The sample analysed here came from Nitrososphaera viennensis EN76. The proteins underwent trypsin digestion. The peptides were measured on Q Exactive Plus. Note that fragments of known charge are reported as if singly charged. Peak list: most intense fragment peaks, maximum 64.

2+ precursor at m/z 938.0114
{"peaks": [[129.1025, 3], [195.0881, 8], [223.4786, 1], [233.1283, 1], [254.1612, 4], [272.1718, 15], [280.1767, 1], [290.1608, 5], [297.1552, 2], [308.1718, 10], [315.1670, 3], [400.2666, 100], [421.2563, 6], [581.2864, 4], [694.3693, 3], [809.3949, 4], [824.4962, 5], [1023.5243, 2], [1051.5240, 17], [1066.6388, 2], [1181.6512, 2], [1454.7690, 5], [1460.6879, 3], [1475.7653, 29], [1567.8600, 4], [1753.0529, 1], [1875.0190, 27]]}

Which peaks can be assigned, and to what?
y3: 400.27
y7: 824.50
y10: 1181.65
y12: 1454.77
y13: 1567.86
b2: 195.09
b3: 308.17
b4: 421.26
b5: 581.29
b6: 694.37
b7: 809.39
b9: 1051.52
b13: 1475.77
y1-H2O: 129.10
b3-H2O: 290.16
a3: 280.18
a9: 1023.52
p: 1875.02
PR internal: 254.16

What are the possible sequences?
HGILC[+57.0215]IDELPVLDPRK
Conf.: 0.99
Could also be: none

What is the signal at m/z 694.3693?
The ion at m/z 694.3693 is b6, corresponding to the first 6 residues (HGILCI), charge 1+.

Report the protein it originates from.
Putative Mg-chelatase subunit (NVIE_008220, A0A060HIB4), residues 238 to 253.

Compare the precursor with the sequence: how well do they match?
The m/z should be 938.0115 in theory, so the error is -0.1 ppm.

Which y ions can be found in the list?
y3, y7, y10, y12 and y13.